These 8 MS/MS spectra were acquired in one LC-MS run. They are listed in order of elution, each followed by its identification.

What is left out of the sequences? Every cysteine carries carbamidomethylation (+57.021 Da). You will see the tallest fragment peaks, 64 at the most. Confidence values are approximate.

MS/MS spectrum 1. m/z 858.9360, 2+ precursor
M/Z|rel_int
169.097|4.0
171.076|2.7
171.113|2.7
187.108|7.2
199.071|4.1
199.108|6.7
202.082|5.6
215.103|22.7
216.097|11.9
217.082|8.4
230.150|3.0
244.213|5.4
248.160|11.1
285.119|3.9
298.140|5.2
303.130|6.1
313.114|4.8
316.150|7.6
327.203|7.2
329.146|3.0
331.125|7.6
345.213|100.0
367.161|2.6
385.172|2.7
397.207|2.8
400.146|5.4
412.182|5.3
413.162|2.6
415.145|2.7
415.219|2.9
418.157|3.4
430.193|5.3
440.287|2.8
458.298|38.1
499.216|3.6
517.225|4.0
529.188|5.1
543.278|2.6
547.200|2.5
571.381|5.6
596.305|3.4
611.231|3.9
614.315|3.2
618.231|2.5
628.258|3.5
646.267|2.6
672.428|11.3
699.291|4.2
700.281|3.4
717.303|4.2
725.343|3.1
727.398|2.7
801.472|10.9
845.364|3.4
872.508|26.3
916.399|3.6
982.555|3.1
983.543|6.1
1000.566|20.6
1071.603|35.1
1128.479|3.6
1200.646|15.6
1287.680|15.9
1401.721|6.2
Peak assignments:
- y2, 248.16
- y3, 345.21
- y4, 458.30
- y5, 571.38
- y6, 672.43
- y7, 801.47
- y8, 872.51
- y9, 1000.57
- y10, 1071.60
- y11, 1200.65
- y12, 1287.68
- y13, 1401.72
- b2, 215.10
- b3, 316.15
- b4, 430.19
- b5, 517.23
- b6, 646.27
- b7, 717.30
- b8, 845.36
- b9, 916.40
- y2-H2O, 230.15
- y3-H2O, 327.20
- y4-H2O, 440.29
- y9-H2O, 982.56
- y9-NH3, 983.54
- b3-H2O, 298.14
- b4-H2O, 412.18
- b4-NH3, 413.16
- b5-H2O, 499.22
- b6-H2O, 628.26
- b7-H2O, 699.29
- b7-NH3, 700.28
- b11-H2O, 1128.48
- a2, 187.11
- internal PT-CO, 171.11
- internal DT-H2O, 199.07
- internal PT, 199.11
- internal NS, 202.08
- internal TN, 216.10
- internal DT, 217.08
- internal TNS-H2O, 285.12
- internal TNS, 303.13
- internal DTN-H2O, 313.11
- internal EAQ, 329.15
- internal DTN, 331.13
- internal AETI, 415.22
- internal DTNS, 418.16
Interpretation: VDTNSEAQAETILPTK
Assignment confidence: very strong
PTMs: none
Monoisotopic mass: 1715.8578 Da
Bond coverage: 13 of 15

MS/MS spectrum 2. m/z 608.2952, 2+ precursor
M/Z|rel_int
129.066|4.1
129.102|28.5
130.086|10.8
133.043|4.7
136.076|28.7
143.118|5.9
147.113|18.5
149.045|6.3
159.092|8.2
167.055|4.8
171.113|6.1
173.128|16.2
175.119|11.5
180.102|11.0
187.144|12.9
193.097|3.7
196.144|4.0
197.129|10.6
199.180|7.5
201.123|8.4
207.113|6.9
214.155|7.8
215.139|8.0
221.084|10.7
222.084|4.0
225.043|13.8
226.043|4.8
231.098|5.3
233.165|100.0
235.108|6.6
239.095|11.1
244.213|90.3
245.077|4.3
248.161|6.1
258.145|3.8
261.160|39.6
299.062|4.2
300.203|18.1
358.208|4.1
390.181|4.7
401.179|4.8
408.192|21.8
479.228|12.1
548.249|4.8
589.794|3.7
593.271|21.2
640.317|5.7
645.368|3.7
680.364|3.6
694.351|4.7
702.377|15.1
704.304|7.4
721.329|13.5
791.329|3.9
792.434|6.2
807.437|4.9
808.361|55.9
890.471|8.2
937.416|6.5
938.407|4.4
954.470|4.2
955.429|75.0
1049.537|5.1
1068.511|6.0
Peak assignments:
- y1, 147.11
- y2, 248.16
- y3, 408.19
- y4, 479.23
- y5, 593.27
- y6, 721.33
- y7, 808.36
- y8, 955.43
- y9, 1068.51
- b2, 261.16
- y1-H2O, 129.10
- y1-NH3, 130.09
- y3-H2O, 390.18
- y6-NH3, 704.30
- y7-NH3, 791.33
- y8-H2O, 937.42
- y8-NH3, 938.41
- a2, 233.17
- internal FS-CO, 207.11
- internal FS, 235.11
- internal SQNA, 401.18
- imm(C(cam)), 133.04
Interpretation: FLFSQNACTK
Assignment confidence: very strong
PTMs: only the fixed ones
Monoisotopic mass: 1214.5754 Da
Bond coverage: 9 of 9
Protein: FG-GAP repeat-containing protein (EHI_007970, C4LYD4)
Position in protein: 422-431

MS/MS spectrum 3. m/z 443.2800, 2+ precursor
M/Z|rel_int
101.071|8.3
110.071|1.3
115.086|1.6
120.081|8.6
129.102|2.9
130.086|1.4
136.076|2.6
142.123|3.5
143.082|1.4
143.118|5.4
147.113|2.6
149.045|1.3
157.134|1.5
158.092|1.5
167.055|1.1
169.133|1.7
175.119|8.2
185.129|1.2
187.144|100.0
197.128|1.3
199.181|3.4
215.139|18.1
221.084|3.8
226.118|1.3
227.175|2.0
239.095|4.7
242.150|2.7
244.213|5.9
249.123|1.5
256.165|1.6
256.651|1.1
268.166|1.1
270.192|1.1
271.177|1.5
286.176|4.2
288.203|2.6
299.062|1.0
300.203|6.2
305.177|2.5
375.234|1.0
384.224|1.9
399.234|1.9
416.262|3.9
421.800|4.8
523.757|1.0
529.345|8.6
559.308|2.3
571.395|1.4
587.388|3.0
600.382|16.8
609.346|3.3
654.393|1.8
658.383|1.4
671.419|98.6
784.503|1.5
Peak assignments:
- y1, 175.12
- y2, 288.20
- y3, 416.26
- y4, 529.35
- y5, 600.38
- y6, 671.42
- y7, 784.50
- b2, 215.14
- b3, 286.18
- y1-NH3, 158.09
- y2-H2O, 270.19
- y2-NH3, 271.18
- y3-NH3, 399.23
- y6-NH3, 654.39
- b2-H2O, 197.13
- b3-H2O, 268.17
- a2, 187.14
- internal AA-CO, 115.09
- internal AA, 143.08
- internal IA-CO, 157.13
- internal IA, 185.13
- internal LQ, 242.15
- internal IAA, 256.17
- internal AALQ, 384.22
- imm(Q), 101.07
Interpretation: TIAALQLR
Assignment confidence: very strong
PTMs: none
Monoisotopic mass: 884.5444 Da
Bond coverage: 7 of 7
Protein: Sulfate adenylyltransferase (AS, O76156)
Position in protein: 202-209

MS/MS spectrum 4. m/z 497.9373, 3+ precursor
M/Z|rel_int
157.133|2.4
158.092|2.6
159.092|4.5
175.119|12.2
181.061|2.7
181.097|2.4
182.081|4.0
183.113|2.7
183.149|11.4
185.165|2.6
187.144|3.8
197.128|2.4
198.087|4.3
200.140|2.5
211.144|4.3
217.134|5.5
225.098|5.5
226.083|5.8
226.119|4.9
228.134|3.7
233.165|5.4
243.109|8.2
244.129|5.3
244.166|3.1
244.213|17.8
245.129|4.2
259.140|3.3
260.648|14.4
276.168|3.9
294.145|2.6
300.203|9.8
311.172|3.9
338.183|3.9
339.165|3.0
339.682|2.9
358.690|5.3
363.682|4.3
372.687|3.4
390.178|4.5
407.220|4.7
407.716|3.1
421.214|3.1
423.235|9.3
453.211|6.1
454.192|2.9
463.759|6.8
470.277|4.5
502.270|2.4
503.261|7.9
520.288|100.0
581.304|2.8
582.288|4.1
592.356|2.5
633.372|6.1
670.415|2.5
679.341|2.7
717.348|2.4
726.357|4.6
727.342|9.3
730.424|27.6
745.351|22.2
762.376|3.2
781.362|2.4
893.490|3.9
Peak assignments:
- y1, 175.12
- y2, 276.17
- y3, 423.24
- y4, 520.29
- y4++, 260.65
- y5, 633.37
- y6, 730.42
- y7, 893.49
- b2, 243.11
- b6, 762.38
- y1-NH3, 158.09
- y2-NH3, 259.14
- y4-NH3, 503.26
- b2-H2O, 225.10
- b2-NH3, 226.08
- b3-H2O, 338.18
- b3-NH3, 339.17
- b4-H2O, 453.21
- b4-NH3, 454.19
- b5-H2O, 581.30
- b5-NH3, 582.29
- b6-NH3, 745.35
- b6-H2O++, 372.69
- b7-H2O++, 421.21
- internal PL-CO, 183.15
- internal NI-CO, 200.14
- internal PL, 211.14
- internal PF-CO, 217.13
- internal NI, 228.13
- internal DK, 244.13
- internal PF, 245.13
Interpretation: QNIDKYPLPFTR
Assignment confidence: very strong
PTMs: none
Monoisotopic mass: 1490.7882 Da
Bond coverage: 8 of 11
Protein: Cleavage and polyadenylation specificity factor subunit, putative (EHI_106110, C4M386)
Position in protein: 727-738

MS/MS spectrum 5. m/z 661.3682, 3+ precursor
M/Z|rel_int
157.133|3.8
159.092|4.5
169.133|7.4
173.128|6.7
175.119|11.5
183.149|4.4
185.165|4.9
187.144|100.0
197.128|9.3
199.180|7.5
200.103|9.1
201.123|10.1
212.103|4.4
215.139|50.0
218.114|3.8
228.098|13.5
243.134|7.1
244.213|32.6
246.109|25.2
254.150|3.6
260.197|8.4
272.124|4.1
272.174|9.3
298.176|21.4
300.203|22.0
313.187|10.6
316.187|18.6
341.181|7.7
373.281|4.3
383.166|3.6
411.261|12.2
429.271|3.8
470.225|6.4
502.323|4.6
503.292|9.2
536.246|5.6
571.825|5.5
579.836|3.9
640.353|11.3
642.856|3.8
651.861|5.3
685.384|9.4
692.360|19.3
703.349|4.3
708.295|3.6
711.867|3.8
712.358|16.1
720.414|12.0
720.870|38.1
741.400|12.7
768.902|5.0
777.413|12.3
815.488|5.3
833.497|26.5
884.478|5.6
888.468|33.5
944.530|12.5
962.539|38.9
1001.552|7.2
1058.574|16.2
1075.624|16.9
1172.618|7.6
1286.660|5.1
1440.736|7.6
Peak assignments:
- y1, 175.12
- y4, 503.29
- y5, 640.35
- y6, 741.40
- y7, 888.47
- y8, 1001.55
- y9, 1058.57
- y10, 1172.62
- y11, 1286.66
- y12++, 692.36
- y13, 1440.74
- y13++, 720.87
- y14++, 777.41
- y16++, 884.48
- b2, 215.14
- b3, 316.19
- b4, 429.27
- y13-H2O++, 711.87
- y13-NH3++, 712.36
- y14-NH3++, 768.90
- b2-H2O, 197.13
- b3-H2O, 298.18
- b4-H2O, 411.26
- a2, 187.14
- internal SL-CO, 173.13
- internal SL, 201.12
- internal PN, 212.10
- internal GPNN, 383.17
Interpretation: TITLIGPNNGIFTHSLQR
Assignment confidence: very strong
PTMs: none
Monoisotopic mass: 1981.0745 Da
Bond coverage: 14 of 17
Protein: DUF62-containing protein (EHI_100370, C4M0V6)
Position in protein: 86-103

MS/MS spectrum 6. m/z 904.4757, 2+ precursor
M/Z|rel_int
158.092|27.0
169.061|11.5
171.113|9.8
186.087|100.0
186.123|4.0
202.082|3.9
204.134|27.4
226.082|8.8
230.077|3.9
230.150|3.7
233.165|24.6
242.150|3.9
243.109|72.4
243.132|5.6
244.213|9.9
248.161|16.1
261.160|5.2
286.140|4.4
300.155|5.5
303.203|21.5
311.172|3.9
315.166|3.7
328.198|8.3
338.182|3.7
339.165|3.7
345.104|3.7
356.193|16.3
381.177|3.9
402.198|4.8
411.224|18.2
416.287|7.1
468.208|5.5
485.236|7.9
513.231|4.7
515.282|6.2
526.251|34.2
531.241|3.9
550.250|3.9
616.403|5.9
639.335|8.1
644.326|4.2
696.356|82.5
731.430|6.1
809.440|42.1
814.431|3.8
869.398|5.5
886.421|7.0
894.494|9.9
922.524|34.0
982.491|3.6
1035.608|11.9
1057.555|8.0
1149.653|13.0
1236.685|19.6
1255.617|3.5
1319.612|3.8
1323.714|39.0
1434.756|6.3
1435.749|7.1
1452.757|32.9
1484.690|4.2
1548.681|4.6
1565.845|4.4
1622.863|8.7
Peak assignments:
- y2, 248.16
- y3, 411.22
- y4, 526.25
- y5, 639.34
- y6, 696.36
- y7, 809.44
- y8, 922.52
- y9, 1035.61
- y10, 1149.65
- y11, 1236.69
- y12, 1323.71
- y13, 1452.76
- y14, 1565.85
- y15, 1622.86
- b2, 186.09
- b3, 243.11
- b4, 356.19
- b5, 485.24
- b9, 886.42
- y2-H2O, 230.15
- y13-H2O, 1434.76
- b2-NH3, 169.06
- b3-NH3, 226.08
- b4-H2O, 338.18
- b4-NH3, 339.17
- b5-NH3, 468.21
- b9-NH3, 869.40
- b10-NH3, 982.49
- a2, 158.09
- a4, 328.20
- internal GL, 171.11
- internal SN, 202.08
- internal AGL, 242.15
- internal LE, 243.13
- internal GID, 286.14
- internal GLE, 300.16
- internal SNL, 315.17
- internal SSNL, 402.20
- y13-H2O isotope, 1435.75
Interpretation: NAGLESSNLLIGIDYTK
Assignment confidence: very strong
PTMs: none
Monoisotopic mass: 1806.9363 Da
Bond coverage: 14 of 16
Protein: Uncharacterized protein (EHI_137110, C4M5Y9)
Position in protein: 40-56

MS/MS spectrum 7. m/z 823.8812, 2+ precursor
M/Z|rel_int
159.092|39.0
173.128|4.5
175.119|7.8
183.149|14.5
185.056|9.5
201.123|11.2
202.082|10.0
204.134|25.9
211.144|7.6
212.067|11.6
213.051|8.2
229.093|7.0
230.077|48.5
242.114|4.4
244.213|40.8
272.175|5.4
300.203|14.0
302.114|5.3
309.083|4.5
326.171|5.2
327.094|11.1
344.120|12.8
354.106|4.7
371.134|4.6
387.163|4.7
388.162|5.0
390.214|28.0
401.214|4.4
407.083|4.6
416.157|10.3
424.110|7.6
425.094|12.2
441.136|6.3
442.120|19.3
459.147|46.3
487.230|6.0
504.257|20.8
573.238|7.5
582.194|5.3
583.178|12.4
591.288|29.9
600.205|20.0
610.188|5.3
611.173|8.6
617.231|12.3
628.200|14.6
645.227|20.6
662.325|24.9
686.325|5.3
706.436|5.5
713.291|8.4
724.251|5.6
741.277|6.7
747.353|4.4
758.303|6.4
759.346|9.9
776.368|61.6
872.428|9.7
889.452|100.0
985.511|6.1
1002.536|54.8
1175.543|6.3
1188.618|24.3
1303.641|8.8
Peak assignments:
- y2, 204.13
- y3, 390.21
- y4, 504.26
- y5, 591.29
- y6, 662.33
- y7, 776.37
- y8, 889.45
- y9, 1002.54
- y10, 1188.62
- y11, 1303.64
- b2, 230.08
- b3, 344.12
- b4, 459.15
- b5, 645.23
- y4-NH3, 487.23
- y7-NH3, 759.35
- y8-NH3, 872.43
- y9-NH3, 985.51
- b2-H2O, 212.07
- b2-NH3, 213.05
- b3-NH3, 327.09
- b4-H2O, 441.14
- b4-NH3, 442.12
- b5-NH3, 628.20
- b6-NH3, 741.28
- a2, 202.08
- a5, 617.23
- internal NN, 229.09
- internal DW, 302.11
- internal NASN, 387.16
- internal SNW, 388.16
- internal NDW, 416.16
- imm(W), 159.09
Interpretation: DNNDWIINASNWGK
Assignment confidence: very strong
PTMs: none
Monoisotopic mass: 1645.7485 Da
Bond coverage: 11 of 13
Protein: Uncharacterized protein (EHI_049680, C4LUG9)
Position in protein: 327-340

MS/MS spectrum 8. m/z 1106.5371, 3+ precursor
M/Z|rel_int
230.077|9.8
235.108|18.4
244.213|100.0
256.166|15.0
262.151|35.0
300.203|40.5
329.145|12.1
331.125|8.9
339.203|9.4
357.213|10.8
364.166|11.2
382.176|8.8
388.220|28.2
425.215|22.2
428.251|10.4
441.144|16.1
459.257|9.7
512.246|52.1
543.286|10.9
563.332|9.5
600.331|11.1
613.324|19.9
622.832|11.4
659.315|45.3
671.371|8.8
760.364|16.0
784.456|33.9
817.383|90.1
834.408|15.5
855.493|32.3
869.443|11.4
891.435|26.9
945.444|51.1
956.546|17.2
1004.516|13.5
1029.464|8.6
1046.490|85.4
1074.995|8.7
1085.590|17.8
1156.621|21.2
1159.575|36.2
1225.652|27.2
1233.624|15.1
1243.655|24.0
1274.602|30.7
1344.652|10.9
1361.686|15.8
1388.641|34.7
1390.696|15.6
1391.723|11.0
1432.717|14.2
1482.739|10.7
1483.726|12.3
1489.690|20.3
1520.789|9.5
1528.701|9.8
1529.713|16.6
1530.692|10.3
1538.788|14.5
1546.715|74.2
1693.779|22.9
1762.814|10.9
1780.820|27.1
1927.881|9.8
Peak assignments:
- y2, 262.15
- y3, 425.22
- y4, 512.25
- y5, 659.32
- y6, 760.36
- y7, 817.38
- y8, 945.44
- y9, 1046.49
- y10, 1159.58
- y11, 1274.60
- y12, 1388.64
- y13, 1489.69
- y14, 1546.72
- y15, 1693.78
- y16, 1780.82
- y17, 1927.88
- b3, 256.17
- b4, 357.21
- b5, 428.25
- b7, 671.37
- b8, 784.46
- b9, 855.49
- b10, 956.55
- b11, 1085.59
- b12, 1156.62
- b13, 1243.66
- y9-NH3, 1029.46
- y16-H2O, 1762.81
- b4-H2O, 339.20
- b13-H2O, 1225.65
- b13-H2O++, 613.32
- internal ND, 230.08
- internal SF, 235.11
- internal TND, 331.13
- internal SFF-H2O, 364.17
- internal SFF, 382.18
Interpretation: AALTADKIATEASFFSFGTNDLTQGTFSYSR
Assignment confidence: very strong
PTMs: none
Monoisotopic mass: 3316.5888 Da
Bond coverage: 26 of 30

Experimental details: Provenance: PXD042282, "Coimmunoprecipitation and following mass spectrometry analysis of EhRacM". The analysed material came from Entamoeba histolytica HM-1:IMSS. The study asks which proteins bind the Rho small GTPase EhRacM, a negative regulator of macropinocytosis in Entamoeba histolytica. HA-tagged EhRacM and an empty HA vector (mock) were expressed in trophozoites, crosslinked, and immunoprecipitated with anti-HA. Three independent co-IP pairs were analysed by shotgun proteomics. Sample details: strain: HM-1:IMSS; material: trophozoites; genotype: empty vector (pEhEx-HA mock); treatment: DSP crosslinking; medium: BIS medium; extract: anti-HA co-immunoprecipitation eluate. Proteolysis was carried out with trypsin. The mass spectrometer used for acquisition was Orbitrap Fusion Lumos.